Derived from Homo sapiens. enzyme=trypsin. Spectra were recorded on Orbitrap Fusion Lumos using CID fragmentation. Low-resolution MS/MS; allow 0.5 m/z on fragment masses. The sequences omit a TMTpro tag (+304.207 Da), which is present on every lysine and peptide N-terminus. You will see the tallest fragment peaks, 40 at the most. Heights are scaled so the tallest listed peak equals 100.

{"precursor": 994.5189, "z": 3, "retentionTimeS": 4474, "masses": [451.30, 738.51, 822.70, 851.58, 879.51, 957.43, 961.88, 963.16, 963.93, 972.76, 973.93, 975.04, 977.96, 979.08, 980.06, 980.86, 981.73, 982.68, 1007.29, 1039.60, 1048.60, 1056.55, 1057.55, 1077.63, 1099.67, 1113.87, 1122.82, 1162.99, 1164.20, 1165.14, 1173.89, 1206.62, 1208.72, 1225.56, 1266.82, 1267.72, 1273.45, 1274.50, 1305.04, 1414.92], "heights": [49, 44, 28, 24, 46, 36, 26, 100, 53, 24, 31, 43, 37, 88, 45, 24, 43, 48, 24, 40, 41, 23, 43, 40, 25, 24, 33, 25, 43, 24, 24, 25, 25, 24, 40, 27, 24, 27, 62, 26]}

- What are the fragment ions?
  y1 (451.30) | y4 (738.51) | y5 (851.58) | y7 (1039.60) | y9 (1225.56) | b7 (1077.63) | b8 (1206.62) | b12^2 (822.70) | b18^2 (1122.82) | b15-18^2 (963.16) | b18-18^2 (1113.87) | b19-18^2 (1164.20) | b20^2 or y9-17 (1208.72)

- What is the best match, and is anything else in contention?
  GSWDDLVEGHNELSVSTLTADK
Conf.: 99%
Also possible: none in contention

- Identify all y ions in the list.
  y1, y4, y5, y7 and y9.